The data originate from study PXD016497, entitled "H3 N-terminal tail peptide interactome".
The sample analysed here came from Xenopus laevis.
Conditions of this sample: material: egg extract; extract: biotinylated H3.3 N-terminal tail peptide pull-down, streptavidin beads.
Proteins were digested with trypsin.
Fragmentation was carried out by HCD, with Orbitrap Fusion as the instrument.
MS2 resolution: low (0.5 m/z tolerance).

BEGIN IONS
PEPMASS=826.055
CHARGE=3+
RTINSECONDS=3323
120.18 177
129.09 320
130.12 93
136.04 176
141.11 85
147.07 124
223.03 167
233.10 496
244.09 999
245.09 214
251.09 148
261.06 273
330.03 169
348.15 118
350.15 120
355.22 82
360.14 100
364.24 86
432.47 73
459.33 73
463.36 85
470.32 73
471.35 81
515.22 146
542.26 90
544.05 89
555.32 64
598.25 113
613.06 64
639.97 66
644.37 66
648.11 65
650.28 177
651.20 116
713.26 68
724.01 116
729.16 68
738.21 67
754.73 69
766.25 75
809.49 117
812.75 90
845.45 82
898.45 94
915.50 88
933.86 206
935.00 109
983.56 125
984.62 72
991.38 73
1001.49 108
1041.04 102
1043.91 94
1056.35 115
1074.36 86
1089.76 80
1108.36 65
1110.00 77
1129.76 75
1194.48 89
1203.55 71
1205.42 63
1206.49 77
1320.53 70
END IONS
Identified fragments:
- y(2), 244.09
- a(2), 233.10
- y(1)-H2O, 129.09
- b(2), 261.06
- y(17)^2+, 933.86
- immonium Y, 136.04
- y(5), 515.22
- y(18)^2+, 983.56
- y(1), 147.07
- b(3), 348.15
- y(13)^2+, 724.01
- y(9), 1001.49
- y(16)^2+, 898.45
- b(8), 915.50
- y(11), 1203.55
- b(13)^2+, 738.21
- y(6), 644.37
Peptide matches:
* FLSYVASFDENDSKTQEGVDPK (high, 99%)
Mods: none | Formula: C109H162N26O40 | Share of listed intensity explained: 44% | Bond coverage: 13 of 21 | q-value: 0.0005